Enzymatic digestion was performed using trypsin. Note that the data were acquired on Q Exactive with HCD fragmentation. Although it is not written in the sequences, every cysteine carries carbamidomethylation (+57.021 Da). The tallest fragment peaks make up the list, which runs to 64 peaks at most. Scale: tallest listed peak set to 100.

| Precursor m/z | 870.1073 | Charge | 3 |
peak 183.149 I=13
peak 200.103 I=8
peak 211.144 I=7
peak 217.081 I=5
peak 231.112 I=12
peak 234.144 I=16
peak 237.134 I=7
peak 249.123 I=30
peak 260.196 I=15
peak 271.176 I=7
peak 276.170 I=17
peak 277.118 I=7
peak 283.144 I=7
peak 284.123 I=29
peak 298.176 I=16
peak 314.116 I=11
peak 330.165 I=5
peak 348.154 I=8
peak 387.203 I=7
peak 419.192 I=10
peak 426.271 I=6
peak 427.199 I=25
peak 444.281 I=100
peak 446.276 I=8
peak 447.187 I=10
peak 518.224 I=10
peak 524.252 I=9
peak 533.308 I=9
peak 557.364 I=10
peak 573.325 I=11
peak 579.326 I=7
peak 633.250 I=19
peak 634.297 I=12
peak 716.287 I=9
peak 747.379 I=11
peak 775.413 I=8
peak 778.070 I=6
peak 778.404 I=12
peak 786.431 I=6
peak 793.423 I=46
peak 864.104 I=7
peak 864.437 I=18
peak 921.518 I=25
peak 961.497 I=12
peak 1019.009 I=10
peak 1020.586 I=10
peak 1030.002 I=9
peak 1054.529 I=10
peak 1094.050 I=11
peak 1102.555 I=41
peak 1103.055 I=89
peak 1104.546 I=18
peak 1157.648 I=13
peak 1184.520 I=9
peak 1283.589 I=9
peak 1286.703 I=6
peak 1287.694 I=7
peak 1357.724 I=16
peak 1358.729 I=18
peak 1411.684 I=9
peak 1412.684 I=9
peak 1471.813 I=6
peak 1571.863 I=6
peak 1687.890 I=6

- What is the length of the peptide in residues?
  22 residues in total.

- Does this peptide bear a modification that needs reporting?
  None to report.

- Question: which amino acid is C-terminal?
  Lysine (K).

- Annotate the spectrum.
  260.196	y2
446.276	y3
533.308	y4
793.423	y6
921.518	y7
1020.586	y8
1157.648	y9
579.326	y9++
1357.724	y11
1571.863	y13
786.431	y13++
1102.555	y19++
778.070	y20+++
277.118	b2
775.413	y6-H2O
1094.050	y19-NH3++
387.203	b3-H2O
249.123	a2
864.104	precursor-H2O+++
864.437	precursor-NH3+++
284.123	int. PAD
330.165	int. DTI
348.154	int. PYS
447.187	int. PADY
518.224	int. PADYA
633.250	int. PADYAD
778.404	y20+++ isotope
1103.055	y19++ isotope
1358.729	y11 isotope

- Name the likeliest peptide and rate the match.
  EFKPADYADTIAEHVKPYSWLK (99%)